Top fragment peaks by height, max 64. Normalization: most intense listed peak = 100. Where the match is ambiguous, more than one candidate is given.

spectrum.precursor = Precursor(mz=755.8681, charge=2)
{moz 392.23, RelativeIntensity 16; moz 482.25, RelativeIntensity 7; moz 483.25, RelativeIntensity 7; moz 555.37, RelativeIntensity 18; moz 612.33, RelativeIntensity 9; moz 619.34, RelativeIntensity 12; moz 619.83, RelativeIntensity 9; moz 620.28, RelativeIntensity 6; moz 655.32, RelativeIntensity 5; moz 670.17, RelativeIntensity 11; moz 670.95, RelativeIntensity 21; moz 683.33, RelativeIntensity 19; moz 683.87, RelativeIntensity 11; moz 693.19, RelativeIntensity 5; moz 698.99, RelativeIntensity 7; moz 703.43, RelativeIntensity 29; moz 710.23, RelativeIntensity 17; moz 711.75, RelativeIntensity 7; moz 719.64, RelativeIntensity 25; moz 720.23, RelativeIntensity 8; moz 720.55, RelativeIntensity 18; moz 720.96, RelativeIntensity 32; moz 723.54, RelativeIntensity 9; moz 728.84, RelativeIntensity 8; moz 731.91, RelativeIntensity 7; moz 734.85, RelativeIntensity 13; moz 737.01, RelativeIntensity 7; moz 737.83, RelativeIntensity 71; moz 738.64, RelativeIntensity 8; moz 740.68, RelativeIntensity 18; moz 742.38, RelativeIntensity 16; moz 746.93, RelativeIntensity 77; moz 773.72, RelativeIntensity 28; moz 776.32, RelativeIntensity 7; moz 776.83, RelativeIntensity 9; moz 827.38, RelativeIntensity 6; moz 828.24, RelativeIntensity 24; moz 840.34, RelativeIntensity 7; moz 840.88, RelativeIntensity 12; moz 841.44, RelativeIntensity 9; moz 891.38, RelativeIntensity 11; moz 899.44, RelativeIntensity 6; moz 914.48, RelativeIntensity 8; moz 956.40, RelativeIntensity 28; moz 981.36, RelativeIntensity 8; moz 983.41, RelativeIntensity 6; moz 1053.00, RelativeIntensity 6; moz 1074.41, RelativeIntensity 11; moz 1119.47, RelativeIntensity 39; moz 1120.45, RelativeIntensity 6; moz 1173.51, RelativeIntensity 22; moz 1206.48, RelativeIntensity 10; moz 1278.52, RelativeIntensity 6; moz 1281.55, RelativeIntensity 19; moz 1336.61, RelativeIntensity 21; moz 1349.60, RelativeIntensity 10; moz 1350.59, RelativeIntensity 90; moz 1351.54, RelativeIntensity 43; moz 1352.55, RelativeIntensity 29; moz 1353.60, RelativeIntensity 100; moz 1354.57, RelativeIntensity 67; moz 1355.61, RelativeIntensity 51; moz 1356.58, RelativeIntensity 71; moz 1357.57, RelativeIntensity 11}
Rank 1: [TMTpro]-SYGAGSSC[Carbamidomethyl]VYR
How sure: very high
Mods: a TMTpro tag on the N-terminus and carbamidomethylation on C8; Precursor error: +0.6 ppm; Share of listed intensity explained: 24%; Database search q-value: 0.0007; Source protein: Secreted protein (KY5_2425, A0A291Q7H0); Position in protein: 85-95; Species: Streptomyces formicae; Specificity: one end was not made by the enzyme
Annotated peaks: 828.24: y7, 899.44: y8, 956.40: y9, 1119.47: y10, 392.23: b1, 555.37: b2, 612.33: b3, 683.33: b4, 827.38: b6, 914.48: b7, 1074.41: b8, 1173.51: b9, 1336.61: b10, 655.32: a4, 746.93: prec-18(2+), 1120.45: y10 iso1

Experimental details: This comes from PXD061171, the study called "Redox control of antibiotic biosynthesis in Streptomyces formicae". Sampled organism(s): Streptomyces formicae. Enzymatic digestion was performed using trypsin. Precursors were fragmented using CID; instrument: Orbitrap Eclipse. Fragment masses are of low resolution, good to about 0.5 m/z.